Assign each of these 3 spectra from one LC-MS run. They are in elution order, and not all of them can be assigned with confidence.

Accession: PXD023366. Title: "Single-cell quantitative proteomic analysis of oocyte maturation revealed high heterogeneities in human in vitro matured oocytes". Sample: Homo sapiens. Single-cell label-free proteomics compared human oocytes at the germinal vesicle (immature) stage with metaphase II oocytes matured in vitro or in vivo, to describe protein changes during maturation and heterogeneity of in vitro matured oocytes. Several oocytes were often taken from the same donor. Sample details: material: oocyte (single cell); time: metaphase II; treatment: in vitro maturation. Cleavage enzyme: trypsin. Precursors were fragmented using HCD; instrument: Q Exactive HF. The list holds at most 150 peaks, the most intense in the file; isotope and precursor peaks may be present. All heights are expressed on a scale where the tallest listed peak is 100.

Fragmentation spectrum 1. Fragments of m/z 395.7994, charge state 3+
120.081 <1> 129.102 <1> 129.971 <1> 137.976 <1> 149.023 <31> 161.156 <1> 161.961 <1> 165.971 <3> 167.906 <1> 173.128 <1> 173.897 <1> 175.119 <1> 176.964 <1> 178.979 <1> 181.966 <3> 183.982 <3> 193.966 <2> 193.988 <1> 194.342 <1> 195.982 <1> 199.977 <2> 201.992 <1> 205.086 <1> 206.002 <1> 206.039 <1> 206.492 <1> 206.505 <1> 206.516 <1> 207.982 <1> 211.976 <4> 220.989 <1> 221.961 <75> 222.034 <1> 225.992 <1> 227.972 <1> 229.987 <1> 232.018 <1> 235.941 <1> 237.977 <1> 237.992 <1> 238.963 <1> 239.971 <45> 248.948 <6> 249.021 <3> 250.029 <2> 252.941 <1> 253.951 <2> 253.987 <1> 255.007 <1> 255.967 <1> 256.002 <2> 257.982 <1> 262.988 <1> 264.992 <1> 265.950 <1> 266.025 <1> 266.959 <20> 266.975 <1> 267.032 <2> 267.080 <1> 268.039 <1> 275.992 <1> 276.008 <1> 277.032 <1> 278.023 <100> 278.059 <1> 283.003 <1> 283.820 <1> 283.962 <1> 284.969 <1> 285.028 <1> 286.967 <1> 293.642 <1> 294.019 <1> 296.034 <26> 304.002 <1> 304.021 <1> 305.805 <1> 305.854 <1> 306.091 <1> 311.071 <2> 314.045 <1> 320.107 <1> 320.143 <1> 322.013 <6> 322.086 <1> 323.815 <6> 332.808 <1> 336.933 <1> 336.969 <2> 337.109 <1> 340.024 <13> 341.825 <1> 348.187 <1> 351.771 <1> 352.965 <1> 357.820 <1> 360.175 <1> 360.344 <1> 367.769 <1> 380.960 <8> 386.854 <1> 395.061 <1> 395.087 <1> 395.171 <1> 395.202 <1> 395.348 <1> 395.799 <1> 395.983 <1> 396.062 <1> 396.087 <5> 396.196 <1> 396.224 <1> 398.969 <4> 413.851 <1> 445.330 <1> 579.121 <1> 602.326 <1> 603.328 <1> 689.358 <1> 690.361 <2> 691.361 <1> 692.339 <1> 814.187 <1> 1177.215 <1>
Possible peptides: not identified
Measured neutral mass: 1184.376 Da

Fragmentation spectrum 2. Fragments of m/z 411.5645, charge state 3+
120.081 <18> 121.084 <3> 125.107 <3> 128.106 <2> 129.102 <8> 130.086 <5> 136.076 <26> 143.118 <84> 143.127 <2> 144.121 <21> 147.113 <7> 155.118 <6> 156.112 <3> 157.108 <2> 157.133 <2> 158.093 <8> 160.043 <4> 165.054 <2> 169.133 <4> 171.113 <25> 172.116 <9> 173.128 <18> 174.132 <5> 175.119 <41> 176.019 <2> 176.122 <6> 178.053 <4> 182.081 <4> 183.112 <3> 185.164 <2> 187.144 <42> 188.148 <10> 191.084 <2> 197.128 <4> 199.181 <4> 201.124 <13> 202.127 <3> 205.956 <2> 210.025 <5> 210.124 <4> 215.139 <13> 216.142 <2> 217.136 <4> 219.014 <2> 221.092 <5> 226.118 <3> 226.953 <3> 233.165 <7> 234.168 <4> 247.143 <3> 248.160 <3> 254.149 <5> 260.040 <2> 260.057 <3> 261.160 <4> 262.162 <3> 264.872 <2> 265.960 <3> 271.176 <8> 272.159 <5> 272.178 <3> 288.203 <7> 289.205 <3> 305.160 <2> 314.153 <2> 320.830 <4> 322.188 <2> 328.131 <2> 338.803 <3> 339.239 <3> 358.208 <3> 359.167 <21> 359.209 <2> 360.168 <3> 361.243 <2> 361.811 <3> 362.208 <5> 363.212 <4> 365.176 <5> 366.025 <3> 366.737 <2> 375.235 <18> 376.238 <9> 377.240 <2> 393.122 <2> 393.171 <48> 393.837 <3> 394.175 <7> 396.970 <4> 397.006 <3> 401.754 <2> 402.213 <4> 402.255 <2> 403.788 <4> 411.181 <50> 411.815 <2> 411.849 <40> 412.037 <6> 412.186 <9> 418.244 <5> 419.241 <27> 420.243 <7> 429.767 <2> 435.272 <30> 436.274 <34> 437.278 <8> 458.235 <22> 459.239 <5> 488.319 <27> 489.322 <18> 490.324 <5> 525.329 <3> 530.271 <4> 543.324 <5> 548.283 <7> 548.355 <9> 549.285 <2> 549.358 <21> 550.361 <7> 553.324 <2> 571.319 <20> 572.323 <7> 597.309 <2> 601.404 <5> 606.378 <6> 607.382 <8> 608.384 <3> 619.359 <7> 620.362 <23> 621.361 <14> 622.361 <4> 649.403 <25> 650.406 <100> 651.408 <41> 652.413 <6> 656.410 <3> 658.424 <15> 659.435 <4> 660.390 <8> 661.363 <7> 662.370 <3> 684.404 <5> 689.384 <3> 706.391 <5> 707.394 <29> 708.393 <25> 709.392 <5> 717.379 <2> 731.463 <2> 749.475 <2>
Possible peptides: unassigned
Measured neutral mass: 1231.672 Da

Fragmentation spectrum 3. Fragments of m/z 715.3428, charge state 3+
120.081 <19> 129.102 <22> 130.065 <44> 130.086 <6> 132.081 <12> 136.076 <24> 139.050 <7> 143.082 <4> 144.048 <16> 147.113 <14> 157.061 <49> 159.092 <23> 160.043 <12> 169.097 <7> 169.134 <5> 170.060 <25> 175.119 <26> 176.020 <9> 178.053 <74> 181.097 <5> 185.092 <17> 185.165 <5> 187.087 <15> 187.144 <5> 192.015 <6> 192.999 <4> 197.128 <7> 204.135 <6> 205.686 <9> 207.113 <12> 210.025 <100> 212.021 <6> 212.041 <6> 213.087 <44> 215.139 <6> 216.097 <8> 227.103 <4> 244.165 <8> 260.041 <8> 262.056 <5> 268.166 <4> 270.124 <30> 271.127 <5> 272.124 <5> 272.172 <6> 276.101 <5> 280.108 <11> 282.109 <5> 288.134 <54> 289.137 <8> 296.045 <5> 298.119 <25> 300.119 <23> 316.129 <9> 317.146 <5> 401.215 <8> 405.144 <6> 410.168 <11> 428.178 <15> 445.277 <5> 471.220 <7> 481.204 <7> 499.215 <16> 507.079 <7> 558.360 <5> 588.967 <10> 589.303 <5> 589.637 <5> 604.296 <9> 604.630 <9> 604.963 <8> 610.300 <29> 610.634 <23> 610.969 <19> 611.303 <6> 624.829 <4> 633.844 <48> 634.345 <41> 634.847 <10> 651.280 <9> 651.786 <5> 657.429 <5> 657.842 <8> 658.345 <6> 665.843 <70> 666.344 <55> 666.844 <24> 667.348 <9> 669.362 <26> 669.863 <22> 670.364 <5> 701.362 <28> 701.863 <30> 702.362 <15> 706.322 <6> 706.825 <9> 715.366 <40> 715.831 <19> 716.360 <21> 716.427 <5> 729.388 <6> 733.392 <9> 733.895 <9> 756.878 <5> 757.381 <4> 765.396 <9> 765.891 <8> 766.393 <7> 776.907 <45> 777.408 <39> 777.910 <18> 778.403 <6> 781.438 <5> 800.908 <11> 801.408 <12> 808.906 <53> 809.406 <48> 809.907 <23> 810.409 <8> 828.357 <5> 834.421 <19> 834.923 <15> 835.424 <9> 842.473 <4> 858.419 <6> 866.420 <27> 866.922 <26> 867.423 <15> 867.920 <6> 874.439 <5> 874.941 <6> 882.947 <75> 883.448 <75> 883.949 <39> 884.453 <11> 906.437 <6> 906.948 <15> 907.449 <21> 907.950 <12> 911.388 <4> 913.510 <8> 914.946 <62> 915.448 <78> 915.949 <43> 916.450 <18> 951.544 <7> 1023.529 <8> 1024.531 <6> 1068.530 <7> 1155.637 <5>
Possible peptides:
1) EWPDSQAPVTEIM[Oxidation]SRPER 99%
Precursor mass error: +2.9 ppm
Taxon: Homo sapiens
Measured neutral mass: 2143.007 Da
Residues the ladder does not order: E1-W2, V9-R15, P16-E17
Ion assignments:
m/z 159.092: imm. W
m/z 175.119: y(1)+
m/z 268.166: APV internal
m/z 282.109: PDS-H2O internal
m/z 288.134: a(2)+
m/z 289.137: a(2)+ iso1
m/z 298.119: b(2)-H2O+
m/z 300.119: PDS internal
m/z 316.129: b(2)+
m/z 401.215: y(3)+
m/z 428.178: PDSQ internal
m/z 499.215: PDSQA internal
m/z 610.300: y(16)+++
m/z 610.634: y(16)+++ iso1
m/z 610.969: y(16)+++ iso2
m/z 611.303: y(16)+++ iso3
m/z 633.844: y(11)-CH4SO++
m/z 634.345: y(11)-CH4SO++ iso1
m/z 634.847: y(11)-CH4SO++ iso2
m/z 665.843: y(11)++
m/z 666.344: y(11)++ iso1
m/z 666.844: y(11)++ iso2
m/z 667.348: y(11)++ iso3
m/z 669.362: y(12)-CH4SO++
m/z 669.863: y(12)-CH4SO++ iso1
m/z 670.364: y(12)-CH4SO++ iso2
m/z 701.362: y(12)++
m/z 701.863: y(12)++ iso1
m/z 702.362: y(12)++ iso2
m/z 733.392: y(13)-CH4SO++
m/z 733.895: y(13)-CH4SO++ iso1
m/z 756.878: y(13)-NH3++
m/z 757.381: y(13)-NH3++ iso1
m/z 765.396: y(13)++
m/z 776.907: y(14)-CH4SO++
m/z 777.408: y(14)-CH4SO++ iso1
m/z 777.910: y(14)-CH4SO++ iso2
m/z 808.906: y(14)++
m/z 809.406: y(14)++ iso1
m/z 809.907: y(14)++ iso2
m/z 810.409: y(14)++ iso3
m/z 834.421: y(15)-CH4SO++
m/z 834.923: y(15)-CH4SO++ iso1
m/z 835.424: y(15)-CH4SO++ iso2
m/z 866.420: y(15)++
m/z 866.922: y(15)++ iso1
m/z 867.423: y(15)++ iso2
m/z 867.920: y(15)++ iso3
m/z 882.947: y(16)-CH4SO++
m/z 883.448: y(16)-CH4SO++ iso1
m/z 883.949: y(16)-CH4SO++ iso2
m/z 884.453: y(16)-CH4SO++ iso3
m/z 906.437: y(16)-NH3++
m/z 911.388: b(8)+
m/z 914.946: y(16)++
m/z 915.448: y(16)++ iso1
m/z 915.949: y(16)++ iso2
m/z 916.450: y(16)++ iso3